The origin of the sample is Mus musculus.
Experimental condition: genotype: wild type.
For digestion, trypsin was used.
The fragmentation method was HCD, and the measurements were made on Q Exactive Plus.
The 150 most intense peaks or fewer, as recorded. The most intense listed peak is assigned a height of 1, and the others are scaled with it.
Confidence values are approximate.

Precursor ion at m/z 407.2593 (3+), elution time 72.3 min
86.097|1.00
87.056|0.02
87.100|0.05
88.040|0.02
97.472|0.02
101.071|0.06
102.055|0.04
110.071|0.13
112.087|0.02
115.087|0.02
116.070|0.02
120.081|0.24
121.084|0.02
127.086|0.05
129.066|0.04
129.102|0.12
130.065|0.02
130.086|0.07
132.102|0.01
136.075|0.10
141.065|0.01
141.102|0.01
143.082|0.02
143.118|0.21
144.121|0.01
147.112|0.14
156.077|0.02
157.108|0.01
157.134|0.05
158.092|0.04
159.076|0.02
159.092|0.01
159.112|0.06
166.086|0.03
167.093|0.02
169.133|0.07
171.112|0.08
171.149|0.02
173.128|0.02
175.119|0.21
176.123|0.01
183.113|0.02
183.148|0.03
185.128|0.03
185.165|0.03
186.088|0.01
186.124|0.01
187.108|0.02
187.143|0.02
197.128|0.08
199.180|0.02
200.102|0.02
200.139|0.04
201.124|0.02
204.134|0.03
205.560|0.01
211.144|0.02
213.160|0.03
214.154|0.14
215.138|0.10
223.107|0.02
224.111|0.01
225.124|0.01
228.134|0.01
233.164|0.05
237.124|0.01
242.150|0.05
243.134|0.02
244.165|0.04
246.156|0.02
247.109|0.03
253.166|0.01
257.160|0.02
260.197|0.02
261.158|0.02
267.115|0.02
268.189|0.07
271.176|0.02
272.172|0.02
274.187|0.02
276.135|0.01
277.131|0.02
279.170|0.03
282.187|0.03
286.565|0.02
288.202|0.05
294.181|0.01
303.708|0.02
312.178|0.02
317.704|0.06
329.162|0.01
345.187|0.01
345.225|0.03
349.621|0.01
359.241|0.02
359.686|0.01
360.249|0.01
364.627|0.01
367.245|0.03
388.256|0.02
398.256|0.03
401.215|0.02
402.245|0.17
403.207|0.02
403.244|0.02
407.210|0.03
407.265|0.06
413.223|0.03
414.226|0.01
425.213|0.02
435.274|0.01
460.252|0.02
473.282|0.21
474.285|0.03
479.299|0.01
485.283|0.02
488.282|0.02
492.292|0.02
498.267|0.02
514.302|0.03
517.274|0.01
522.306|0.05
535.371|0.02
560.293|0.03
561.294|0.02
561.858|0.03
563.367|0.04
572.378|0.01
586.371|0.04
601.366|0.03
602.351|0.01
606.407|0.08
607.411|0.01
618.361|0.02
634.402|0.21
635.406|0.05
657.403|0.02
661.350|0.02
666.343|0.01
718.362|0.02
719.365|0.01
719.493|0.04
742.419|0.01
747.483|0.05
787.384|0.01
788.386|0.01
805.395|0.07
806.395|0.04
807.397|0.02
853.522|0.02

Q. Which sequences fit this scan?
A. PLRPVALAGAVR
Posterior probability: 0.99

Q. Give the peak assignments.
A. 86.097 (immonium L/I) | 473.282 (y5) | 175.119 (y1) | 634.402 (b6) | 402.245 (y4) | 606.407 (a6) | 317.704 (b6²⁺) | 242.150 (LAG internal) | 747.483 (b7) | 635.406 (b6+i) | 87.100 (immonium L/I+i) | 158.092 (y1-NH3) | 563.367 (b5) | 719.493 (a7) | 586.371 (y6) | 474.285 (y5+i) | 561.858 (y11²⁺) | 282.187 (b5²⁺) | 345.225 (y3) | 367.245 (b3) | 183.148 (a2) | 257.160 (y2-NH3) | 112.087 (immonium R-NH3) | 200.102 (AGA internal) | 535.371 (a5) | 274.187 (y2) | 657.403 (y7) | 853.522 (y9) | 211.144 (b2) | 607.411 (a6+i) | 157.108 (y1-H2O) | 176.123 (y1+i) | 228.134 (GAV internal)

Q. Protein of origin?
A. Hyaluronan and proteoglycan link protein 4 (Hapln4, Q80WM4), residues 278 to 289.

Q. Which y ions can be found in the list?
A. y1, y2, y3, y4, y5, y6, y7, y9 and y11.

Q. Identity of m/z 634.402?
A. The ion b6 accounts for m/z 634.402: the first 6 residues (PLRPVA), charge 1+.

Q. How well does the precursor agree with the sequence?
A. m/z calculated: 407.2593. Resulting error: 0.0 ppm.